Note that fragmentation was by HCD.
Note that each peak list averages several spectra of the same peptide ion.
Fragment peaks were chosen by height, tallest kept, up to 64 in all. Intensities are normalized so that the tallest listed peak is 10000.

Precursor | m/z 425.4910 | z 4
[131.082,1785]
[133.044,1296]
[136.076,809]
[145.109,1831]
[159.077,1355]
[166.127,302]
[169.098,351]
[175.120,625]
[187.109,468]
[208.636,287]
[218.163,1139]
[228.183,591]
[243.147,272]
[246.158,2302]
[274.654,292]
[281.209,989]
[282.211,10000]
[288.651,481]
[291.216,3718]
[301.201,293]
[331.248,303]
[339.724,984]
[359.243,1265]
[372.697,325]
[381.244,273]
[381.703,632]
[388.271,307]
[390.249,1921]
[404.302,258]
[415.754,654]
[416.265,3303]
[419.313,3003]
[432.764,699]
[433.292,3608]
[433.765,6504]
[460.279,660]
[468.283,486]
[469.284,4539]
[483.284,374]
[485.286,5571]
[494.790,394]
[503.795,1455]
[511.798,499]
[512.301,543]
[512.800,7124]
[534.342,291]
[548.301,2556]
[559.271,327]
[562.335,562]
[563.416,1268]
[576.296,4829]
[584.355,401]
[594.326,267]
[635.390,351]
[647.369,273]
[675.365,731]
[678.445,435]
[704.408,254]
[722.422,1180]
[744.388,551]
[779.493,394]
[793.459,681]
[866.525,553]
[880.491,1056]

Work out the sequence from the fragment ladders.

Precursor: m/z 425.4910; charge: 4+; neutral mass: 1697.935 Da.

y ladder, read from the C-terminal end, beginning with water plus a proton (19.018):
y1 291.216: +272.198 = K(+144.10)
y2 563.416: +272.200 = K(+144.10)
y3 678.445: +115.029 = D
y4 779.493: +101.048 = T
y5 866.525: +87.032 = S
Delta mass, final y ion to intact peptide (MH+): 832.42 = a gap, left open

b series, N-terminal residue first, counted from a proton (1.007):
b1 246.158: +245.151 = T with the terminal +144.10
b2 359.243: +113.085 = L/I
b3 416.265: +57.022 = G
b 576.296: +160.031 = perhaps C + G (order unknown)
b 675.365: +99.069 = V

From b 675.365, y 866.525 and the neutral mass: 158.06 = perhaps A + S, or G + T (order unknown)

Result: [iTRAQ4plex]-TLG{160.031}V{158.06}STDK[iTRAQ4plex]K[iTRAQ4plex], incomplete where a mass is shown. Mass does not tell L from I, so L stands for either.

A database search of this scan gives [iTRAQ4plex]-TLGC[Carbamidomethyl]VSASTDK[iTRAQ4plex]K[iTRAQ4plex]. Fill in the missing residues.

160.031 Da is C[Carbamidomethyl], whose residues add up to 160.031.
158.06 Da is SA, whose residues add up to 158.069.
Peptide mass: 1697.935 Da (calculated).

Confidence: confident, 99%
What each peak is: SA-CO internal 131.082, imm(C(cam)) 133.044, intact tag 145.109, SA internal 159.077, VS-H2O internal 169.098, VS internal 187.109, a1+ 218.163, b1+ 246.158, y2++ 282.211, y1+ 291.216, a2+ 331.248, y3++ 339.724, b2+ 359.243, y4-H2O++ 381.244, a3+ 388.271, y4++ 390.249, b3+ 416.265, y5++ 433.765, y6-H2O++ 460.279, y6++ 469.284, y7-H2O++ 503.795, y7++ 512.800, a4+ 548.301, y8++ 562.335, y2+ 563.416, b4+ 576.296, a5+ 647.369, b5+ 675.365, y3+ 678.445, b6-H2O+ 744.388, y4+ 779.493, y5+ 866.525